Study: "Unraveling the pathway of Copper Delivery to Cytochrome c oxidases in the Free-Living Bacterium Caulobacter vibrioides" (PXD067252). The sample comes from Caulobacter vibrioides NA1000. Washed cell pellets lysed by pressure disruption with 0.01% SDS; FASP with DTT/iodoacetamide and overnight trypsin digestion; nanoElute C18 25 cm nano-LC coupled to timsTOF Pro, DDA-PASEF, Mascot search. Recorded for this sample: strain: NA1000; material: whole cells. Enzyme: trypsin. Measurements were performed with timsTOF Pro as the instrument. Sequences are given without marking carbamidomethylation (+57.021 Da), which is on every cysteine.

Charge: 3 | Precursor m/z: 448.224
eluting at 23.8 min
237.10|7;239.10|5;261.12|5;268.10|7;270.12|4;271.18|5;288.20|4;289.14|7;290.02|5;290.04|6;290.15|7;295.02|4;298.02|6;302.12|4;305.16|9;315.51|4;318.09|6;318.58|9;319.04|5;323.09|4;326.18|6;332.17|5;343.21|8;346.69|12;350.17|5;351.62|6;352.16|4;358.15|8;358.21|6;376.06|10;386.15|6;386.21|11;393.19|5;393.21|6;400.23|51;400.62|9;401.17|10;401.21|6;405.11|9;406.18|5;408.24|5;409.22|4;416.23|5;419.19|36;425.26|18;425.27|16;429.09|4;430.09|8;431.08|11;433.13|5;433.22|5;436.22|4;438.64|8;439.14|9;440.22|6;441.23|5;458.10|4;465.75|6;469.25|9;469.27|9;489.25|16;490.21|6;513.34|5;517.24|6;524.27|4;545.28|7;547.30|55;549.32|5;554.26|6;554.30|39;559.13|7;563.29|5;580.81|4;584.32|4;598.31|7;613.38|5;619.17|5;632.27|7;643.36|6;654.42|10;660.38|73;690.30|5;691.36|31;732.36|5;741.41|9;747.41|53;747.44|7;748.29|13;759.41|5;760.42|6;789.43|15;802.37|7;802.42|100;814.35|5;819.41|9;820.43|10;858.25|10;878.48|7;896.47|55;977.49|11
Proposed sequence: FAFSAQHEHIR
ID confidence: good
Share of listed intensity explained: 13%
Bonds covered: 7 of 10
Protein match: DNA replication inhibitor toxin SocB (socB, A0A0H3CC30)
Residues: 150-160
Protein's organism: Caulobacter vibrioides
Fragment ions: 554.30 y(4) | 691.36 y(5) | 489.25 y(8)^2 | 425.27 y(3) | 977.49 y(8) | 819.41 y(6) | 598.31 y(10)^2 | 401.21 y(6)-18^2 | 271.18 y(2)-17 | 408.24 y(3)-17 | 288.20 y(2)